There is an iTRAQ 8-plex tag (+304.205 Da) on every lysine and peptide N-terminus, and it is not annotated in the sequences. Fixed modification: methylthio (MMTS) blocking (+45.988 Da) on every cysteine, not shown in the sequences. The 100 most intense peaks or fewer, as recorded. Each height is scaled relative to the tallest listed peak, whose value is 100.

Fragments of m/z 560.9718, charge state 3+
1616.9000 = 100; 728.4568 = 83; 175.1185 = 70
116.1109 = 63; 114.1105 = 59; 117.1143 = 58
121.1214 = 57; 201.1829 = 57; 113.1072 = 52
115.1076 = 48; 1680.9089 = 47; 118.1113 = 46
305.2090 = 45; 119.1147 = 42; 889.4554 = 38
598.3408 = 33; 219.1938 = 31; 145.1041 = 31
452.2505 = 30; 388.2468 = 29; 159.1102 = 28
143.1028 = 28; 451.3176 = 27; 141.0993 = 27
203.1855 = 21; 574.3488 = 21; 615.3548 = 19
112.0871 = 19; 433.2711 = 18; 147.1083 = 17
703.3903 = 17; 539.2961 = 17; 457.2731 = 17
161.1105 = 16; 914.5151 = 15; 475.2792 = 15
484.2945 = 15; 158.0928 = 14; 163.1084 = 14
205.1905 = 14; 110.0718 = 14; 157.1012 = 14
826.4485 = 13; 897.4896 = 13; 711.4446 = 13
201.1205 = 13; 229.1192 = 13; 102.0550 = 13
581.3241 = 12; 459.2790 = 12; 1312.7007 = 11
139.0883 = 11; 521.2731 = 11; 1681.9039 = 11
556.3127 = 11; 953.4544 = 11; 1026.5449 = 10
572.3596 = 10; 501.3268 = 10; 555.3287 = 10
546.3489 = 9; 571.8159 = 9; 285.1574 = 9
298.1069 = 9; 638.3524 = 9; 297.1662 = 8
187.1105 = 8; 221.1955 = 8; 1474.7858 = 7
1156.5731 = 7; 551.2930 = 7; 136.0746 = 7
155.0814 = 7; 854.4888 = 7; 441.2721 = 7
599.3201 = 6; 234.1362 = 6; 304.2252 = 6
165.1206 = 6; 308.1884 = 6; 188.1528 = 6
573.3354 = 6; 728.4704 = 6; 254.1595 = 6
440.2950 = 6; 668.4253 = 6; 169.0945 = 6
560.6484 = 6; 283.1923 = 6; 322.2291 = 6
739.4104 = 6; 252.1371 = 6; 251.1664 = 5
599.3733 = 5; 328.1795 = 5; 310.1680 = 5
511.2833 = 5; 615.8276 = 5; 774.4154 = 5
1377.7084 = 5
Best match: M(ox)SVEADINGLRR
Match probability: 99%
Modifications: oxidation on M1; Matched intensity: 52%; Bonds covered: 8 of 11; Neutral mass: 1679.894 Da; Residues whose order the peaks leave open: A5-D6, G9-R11
Annotation: 175.1185 (y1); 501.3268 (y4); 251.1664 (y4^2+); 308.1884 (y5^2+); 728.4568 (y6); 914.5151 (y8); 571.8159 (y10^2+); 452.2505 (b1); 638.3524 (b3); 953.4544 (b6); 158.0928 (y1-NH3); 484.2945 (y4-NH3); 598.3408 (y5-NH3); 826.4485 (y7-NH3); 897.4896 (y8-NH3); 1026.5449 (y9-NH3); 475.2792 (b2-CH4SO); 521.2731 (b2-H2O); 574.3488 (b3-CH4SO); 703.3903 (b4-CH4SO); 889.4554 (b6-CH4SO); 511.2833 (a2); 1680.9089 (parent); 285.1574 (internal-ING); 102.0550 (imm(E)); 112.0871 (imm(R-NH3)); 113.1072 (tag reporter); 114.1105 (tag reporter); 115.1076 (tag reporter); 116.1109 (tag reporter); 117.1143 (tag reporter); 118.1113 (tag reporter); 119.1147 (tag reporter); 121.1214 (tag reporter); 1681.9039 (parent iso1)

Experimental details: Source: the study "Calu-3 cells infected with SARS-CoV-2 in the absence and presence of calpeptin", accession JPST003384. The specimen is from Homo sapiens. Conditions of this sample: strain: Calu-3; material: cells. Proteolysis: trypsin. Acquisition instrument: TripleTOF 5600.